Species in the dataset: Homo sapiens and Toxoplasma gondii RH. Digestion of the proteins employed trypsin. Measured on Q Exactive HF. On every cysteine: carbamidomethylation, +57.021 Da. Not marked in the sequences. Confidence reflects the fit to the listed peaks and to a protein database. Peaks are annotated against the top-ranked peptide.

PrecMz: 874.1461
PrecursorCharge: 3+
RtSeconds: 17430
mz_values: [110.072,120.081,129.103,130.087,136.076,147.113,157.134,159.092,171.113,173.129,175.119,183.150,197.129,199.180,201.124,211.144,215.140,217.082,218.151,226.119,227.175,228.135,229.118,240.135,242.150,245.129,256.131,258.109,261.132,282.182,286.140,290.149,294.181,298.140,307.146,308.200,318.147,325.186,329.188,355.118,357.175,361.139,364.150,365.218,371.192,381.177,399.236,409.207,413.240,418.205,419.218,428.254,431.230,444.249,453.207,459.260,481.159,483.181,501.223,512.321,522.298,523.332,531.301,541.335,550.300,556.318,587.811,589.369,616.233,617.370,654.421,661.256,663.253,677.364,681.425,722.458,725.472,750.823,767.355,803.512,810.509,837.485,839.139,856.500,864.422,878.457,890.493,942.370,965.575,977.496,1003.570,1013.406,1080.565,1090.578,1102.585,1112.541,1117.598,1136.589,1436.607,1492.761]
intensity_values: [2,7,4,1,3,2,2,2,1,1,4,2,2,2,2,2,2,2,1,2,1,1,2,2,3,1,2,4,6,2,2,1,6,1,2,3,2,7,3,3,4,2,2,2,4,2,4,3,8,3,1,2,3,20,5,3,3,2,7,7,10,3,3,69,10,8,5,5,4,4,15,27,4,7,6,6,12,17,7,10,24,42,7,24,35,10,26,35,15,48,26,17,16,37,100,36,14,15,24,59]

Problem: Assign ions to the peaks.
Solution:
* 175.119 = y1
* 329.188 = y3
* 725.472 = y7
* 856.500 = y8
* 1003.570 = y9
* 1117.598 = y10
* 1492.761 = y13
* 399.236 = b3
* 512.321 = b4
* 722.458 = b6
* 837.485 = b7
* 965.575 = b8
* 1102.585 = y19-H2O 2+
* 556.318 = b9-NH3 2+
* 120.081 = Imm-F
* 136.076 = Imm-Y

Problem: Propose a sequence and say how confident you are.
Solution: RIEIPLDKYPDYNFMGIIIGPR
Probability: 90%
Also possible: none close

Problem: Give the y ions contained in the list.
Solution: y1, y3, y7, y8, y9, y10 and y13.